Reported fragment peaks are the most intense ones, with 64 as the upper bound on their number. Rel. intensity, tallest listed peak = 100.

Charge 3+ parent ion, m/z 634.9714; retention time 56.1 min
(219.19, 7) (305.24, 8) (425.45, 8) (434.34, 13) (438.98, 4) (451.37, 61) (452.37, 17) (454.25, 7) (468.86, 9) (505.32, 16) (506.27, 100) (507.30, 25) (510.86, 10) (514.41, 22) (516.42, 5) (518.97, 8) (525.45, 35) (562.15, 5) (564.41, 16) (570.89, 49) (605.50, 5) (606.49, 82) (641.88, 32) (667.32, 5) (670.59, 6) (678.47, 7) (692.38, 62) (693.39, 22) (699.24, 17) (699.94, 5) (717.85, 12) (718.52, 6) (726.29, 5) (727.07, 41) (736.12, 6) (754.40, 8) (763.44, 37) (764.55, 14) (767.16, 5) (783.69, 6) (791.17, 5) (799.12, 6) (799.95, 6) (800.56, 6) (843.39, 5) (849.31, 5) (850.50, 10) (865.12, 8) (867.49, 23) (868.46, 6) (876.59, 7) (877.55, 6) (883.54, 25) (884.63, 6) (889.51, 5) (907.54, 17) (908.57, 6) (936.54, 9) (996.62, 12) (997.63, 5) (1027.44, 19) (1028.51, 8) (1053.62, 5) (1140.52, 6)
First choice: (itraq8)-SDC(cam)SLC(cam)LAADPAYR
P(correct): 0.99
Molecular formula: C72[13C]7H127N22[15N]O27S2 | Calculated mass: 1901.8918 Da | Intensity explained: 54% | Bond coverage: 9 of 13 | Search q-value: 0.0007 | Protein: Plexin-B2 (Plxnb2, A6K7K6)
Fragment matches: 434.34 (b5++); 438.98 (y8++); 506.27 (y4); 514.41 (b6++); 518.97 (y9++); 570.89 (b7++); 606.49 (b8++); 641.88 (b9++); 667.32 (b3); 692.38 (y6); 693.39 (y6 iso1); 699.24 (b10++ or y12++); 754.40 (b4); 763.44 (y7); 764.55 (y7 iso1); 865.12 (b13++); 867.49 (b5); 868.46 (b5 iso1); 876.59 (y8); 1027.44 (b6); 1028.51 (b6 iso1); 1140.52 (b7)

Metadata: The sample under study is from Rattus rattus. Sample conditions: material: INS-1E insulinoma cells; strain: INS-1E. Protease for the digest: trypsin. Measured on LTQ Orbitrap Velos (CID). Low-resolution MS/MS; allow 0.5 m/z on fragment masses.